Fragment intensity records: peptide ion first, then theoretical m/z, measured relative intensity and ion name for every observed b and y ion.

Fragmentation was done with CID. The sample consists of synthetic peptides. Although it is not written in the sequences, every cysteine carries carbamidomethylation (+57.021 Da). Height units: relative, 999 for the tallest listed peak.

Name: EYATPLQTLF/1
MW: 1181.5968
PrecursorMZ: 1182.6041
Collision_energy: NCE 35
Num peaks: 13
364.15 3 b3
380.22 2 y3
465.20 9 b4
508.28 50 y4
621.36 13 y5
675.33 49 b6
718.41 999 y6
803.39 161 b7
819.46 292 y7
890.50 91 y8
904.44 273 b8
1017.53 895 b9
1053.56 9 y9

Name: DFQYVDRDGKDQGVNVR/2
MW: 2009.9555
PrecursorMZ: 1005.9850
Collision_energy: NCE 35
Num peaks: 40
388.23 13 y3
391.16 16 b3
458.25 4 y8++
487.30 10 y4
520.23 1 b8++
544.28 36 y10++
544.32 36 y5
554.22 33 b4
612.79 2 b10++
622.33 317 y11++
653.29 18 b5
670.30 6 b11++
672.38 905 y6
679.84 26 y12++
729.38 8 y13++
734.33 1 b12++
762.84 3 b13++
768.32 8 b6
787.41 110 y7
812.37 9 b14++
874.94 9 y15++
915.50 19 y8
918.93 24 b16++
924.42 110 b7
948.47 999 y16++
972.52 480 y9
1039.45 384 b8
1087.55 62 y10
1096.47 11 b9
1224.56 180 b10
1243.65 25 y11
1339.59 670 b11
1358.68 2 y12
1457.75 1 y13
1467.65 13 b12
1524.67 5 b13
1620.81 1 y14
1623.74 18 b14
1737.78 7 b15
1836.85 22 b16

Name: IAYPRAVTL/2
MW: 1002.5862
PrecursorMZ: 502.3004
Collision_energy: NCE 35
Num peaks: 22
185.13 225 b2
233.15 220 y2
280.18 2 y5++
301.18 3 b5++
328.71 8 y6++
332.22 11 y3
336.70 1 b6++
348.19 294 b3
386.23 30 b7++
403.26 3 y4
410.24 830 y7++
436.75 285 b8++
445.24 33 b4
445.76 33 y8++
559.36 24 y5
601.35 14 b5
656.41 999 y6
672.38 18 b6
771.45 394 b7
819.47 689 y7
872.50 178 b8
890.51 99 y8

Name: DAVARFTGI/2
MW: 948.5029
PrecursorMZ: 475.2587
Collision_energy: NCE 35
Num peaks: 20
187.07 233 b2
189.12 170 y2
257.14 2 b5++
286.14 341 b3
290.17 46 y3
297.17 1 y5++
332.69 2 y6++
357.18 80 b4
382.23 706 y7++
409.71 83 b8++
417.75 46 y8++
437.24 80 y4
513.28 88 b5
593.34 169 y5
660.35 69 b6
664.38 999 y6
761.39 369 b7
763.45 233 y7
818.42 139 b8
834.48 1 y8

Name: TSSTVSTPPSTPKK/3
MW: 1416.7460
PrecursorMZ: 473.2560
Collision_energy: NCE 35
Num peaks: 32
147.11 6 y1
186.63 1 y3++
189.09 113 b2
237.16 1 y4++
275.21 3 y2
276.12 4 b3
329.20 4 y6++
372.26 15 y3
377.17 8 b4
377.73 341 y7++
428.25 38 y8++
471.77 1 y9++
476.24 2 b5
521.30 126 y10++
560.34 10 y5
563.27 10 b6
571.82 149 y11++
615.34 999 y12++
636.33 10 b13++
657.39 64 y6
658.86 91 y13++
664.31 36 b7
754.45 56 y7
761.37 1 b8
855.49 4 y8
858.42 1 b9
942.53 5 y9
945.45 1 b10
1041.59 1 y10
1046.50 1 b11
1142.64 1 y11
1143.55 1 b12

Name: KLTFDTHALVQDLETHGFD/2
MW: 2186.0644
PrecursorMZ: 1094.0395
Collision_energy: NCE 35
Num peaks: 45
338.13 3 y3
343.23 8 b3
475.19 108 y4
490.30 10 b4
514.28 8 b9++
531.23 3 y9++
576.24 151 y5
605.33 179 b5
637.31 7 y11++
685.36 59 b12++
705.28 68 y6
706.38 61 b6
741.90 20 b13++
791.88 23 y14++
806.42 29 b14++
818.37 260 y7
843.44 158 b7
849.39 15 y15++
856.95 28 b15++
914.47 198 b8
922.93 59 y16++
925.48 164 b16++
933.39 182 y8
953.99 317 b17++
973.45 170 y17++
1027.52 999 b18++
1027.56 999 b9
1029.99 117 y18++
1061.45 177 y9
1126.63 340 b10
1160.52 240 y10
1254.68 138 b11
1273.61 224 y11
1344.64 208 y12
1369.71 265 b12
1481.70 111 y13
1482.80 194 b13
1582.75 241 y14
1611.84 216 b14
1697.78 48 y15
1712.89 97 b15
1844.84 22 y16
1849.94 4 b16
1906.97 1 b17
1945.89 9 y17

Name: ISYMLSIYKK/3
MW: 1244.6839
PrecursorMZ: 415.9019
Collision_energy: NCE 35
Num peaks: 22
138.11 1 y2++
147.11 7 y1
201.12 96 b2
275.21 3 y2
276.18 8 y4++
319.70 19 y5++
364.19 9 b3
376.24 15 y6++
438.27 25 y3
441.76 49 y7++
495.23 12 b4
523.29 438 y8++
550.30 3 b9++
551.36 14 y4
566.81 999 y9++
608.31 5 b5
638.39 20 y5
695.34 3 b6
751.47 17 y6
808.43 1 b7
882.51 7 y7
971.49 1 b8

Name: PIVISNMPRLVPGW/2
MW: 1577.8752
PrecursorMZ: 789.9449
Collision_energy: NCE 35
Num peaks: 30
262.12 28 y2
310.21 32 b3
359.17 398 y3
423.30 21 b4
458.24 14 y4
504.79 11 b9++
510.33 14 b5
561.33 61 b10++
571.32 1 y5
610.86 60 b11++
624.37 15 b6
635.34 1 y11++
659.39 31 b12++
684.88 4 y12++
687.90 32 b13++
727.42 9 y6
741.42 1 y13++
755.41 55 b7
824.48 167 y7
852.46 3 b8
955.52 45 y8
1008.57 7 b9
1069.56 57 y9
1121.65 26 b10
1156.59 95 y10
1220.72 999 b11
1269.68 54 y11
1368.75 37 y12
1374.79 2 b13
1481.83 1 y13

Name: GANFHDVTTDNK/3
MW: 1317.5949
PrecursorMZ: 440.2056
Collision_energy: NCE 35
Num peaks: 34
129.07 22 b2
131.08 1 y2++
147.11 1 y1
188.59 1 y3++
239.12 12 y4++
243.11 11 b3
261.16 64 y2
264.12 2 b5++
289.64 37 y5++
321.64 8 b6++
339.18 11 y6++
371.17 52 b7++
376.18 25 y3
390.18 10 b4
396.69 3 y7++
421.69 83 b8++
465.22 36 y8++
472.22 10 b9++
477.23 104 y4
527.24 7 b5
529.73 44 b10++
538.75 79 y9++
578.28 142 y5
586.75 76 b11++
595.78 999 y10++
631.29 2 y11++
642.26 6 b6
677.35 6 y6
741.33 27 b7
792.37 5 y7
842.38 7 b8
929.43 4 y8
943.43 1 b9
1058.45 1 b10

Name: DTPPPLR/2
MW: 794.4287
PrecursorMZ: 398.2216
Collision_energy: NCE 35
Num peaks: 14
175.12 5 y1
217.08 65 b2
241.66 1 y4++
288.20 1 y2
290.18 999 y5++
314.13 4 b3
340.71 3 y6++
385.26 6 y3
411.19 1 b4
482.31 34 y4
508.24 1 b5
579.36 136 y5
621.32 1 b6
680.41 1 y6

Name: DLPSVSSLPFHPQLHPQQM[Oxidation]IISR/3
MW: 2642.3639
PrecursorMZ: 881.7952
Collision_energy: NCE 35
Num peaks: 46
262.15 2 y2
318.18 1 y5++
326.17 5 b3
375.24 2 y3
382.21 7 y6++
413.20 7 b4
446.24 2 y7++
488.32 3 y4
512.27 16 b5
563.30 12 y9++
599.30 10 b6
635.35 2 y5
639.33 1 b12++
686.34 15 b7
703.36 2 b13++
732.39 107 y12++
763.41 36 y6
799.42 61 b8
800.92 37 y13++
828.43 47 b15++
874.46 11 y14++
891.47 102 y7
896.47 2 b9
922.98 999 y15++
940.99 2 b17++
979.53 162 y16++
988.52 57 y8
1005.02 3 b18++
1023.04 217 y17++
1043.54 3 b10
1066.56 689 y18++
1078.53 2 b19++
1125.58 8 y9
1135.08 7 b20++
1159.61 101 y20++
1180.60 28 b11
1191.62 4 b21++
1208.13 145 y21++
1235.13 6 b22++
1238.67 2 y10
1264.68 1 y22++
1277.65 2 b12
1366.73 3 y11
1463.78 12 y12
1518.80 2 b14
1655.85 5 b15

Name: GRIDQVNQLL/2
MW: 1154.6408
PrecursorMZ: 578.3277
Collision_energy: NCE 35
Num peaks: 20
214.13 9 b2
245.19 45 y2
327.21 12 b3
335.19 3 b6++
373.24 22 y3
392.21 7 b7++
442.24 28 b4
456.24 135 b8++
487.29 83 y4
512.78 999 b9++
549.82 21 y9++
570.30 50 b5
586.36 5 y5
669.37 129 b6
714.41 9 y6
783.41 49 b7
829.44 5 y7
911.47 129 b8
942.53 10 y8
1024.55 18 b9